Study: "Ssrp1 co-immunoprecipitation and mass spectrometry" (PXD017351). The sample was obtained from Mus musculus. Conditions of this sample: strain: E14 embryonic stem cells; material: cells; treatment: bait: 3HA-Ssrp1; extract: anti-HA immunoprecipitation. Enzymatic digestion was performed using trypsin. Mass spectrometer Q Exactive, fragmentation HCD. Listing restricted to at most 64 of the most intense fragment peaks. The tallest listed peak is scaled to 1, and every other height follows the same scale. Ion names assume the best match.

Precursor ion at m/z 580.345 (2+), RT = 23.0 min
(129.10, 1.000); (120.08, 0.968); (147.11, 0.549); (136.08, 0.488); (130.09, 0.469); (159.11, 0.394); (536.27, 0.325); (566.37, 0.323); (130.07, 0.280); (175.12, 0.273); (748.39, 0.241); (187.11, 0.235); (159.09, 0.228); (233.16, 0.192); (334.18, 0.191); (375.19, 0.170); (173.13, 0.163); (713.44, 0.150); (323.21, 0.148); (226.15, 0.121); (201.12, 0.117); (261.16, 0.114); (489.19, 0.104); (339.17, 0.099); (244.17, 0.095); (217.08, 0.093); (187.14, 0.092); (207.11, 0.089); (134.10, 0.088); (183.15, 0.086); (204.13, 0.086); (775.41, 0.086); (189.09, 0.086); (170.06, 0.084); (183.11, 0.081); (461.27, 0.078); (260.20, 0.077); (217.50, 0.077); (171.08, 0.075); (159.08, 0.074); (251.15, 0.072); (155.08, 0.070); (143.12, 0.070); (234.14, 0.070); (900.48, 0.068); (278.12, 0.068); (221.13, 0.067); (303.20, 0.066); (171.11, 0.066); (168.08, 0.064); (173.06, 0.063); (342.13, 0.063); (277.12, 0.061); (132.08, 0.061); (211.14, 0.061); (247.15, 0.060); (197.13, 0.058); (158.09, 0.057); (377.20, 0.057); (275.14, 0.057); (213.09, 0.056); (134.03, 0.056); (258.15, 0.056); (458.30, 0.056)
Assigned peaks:
y1: 147.11
y2: 260.20
y6: 748.39
b2: 171.11
b8: 900.48
y1-H2O: 129.10
y1-NH3: 130.09
a2: 143.12
int. PDE: 342.13
Imm-F: 120.08
Rank 1: LGLKPDEFIK
Probability correct: 90%
Modifications: none
Elemental formula: C55H90N12O15
From protein: DNA polymerase delta catalytic subunit (Pold1, P52431)
Location: 628-637
Measured neutral mass: 1158.675 Da
Order taken from the database: L1-G2, L3-K4, P5-F8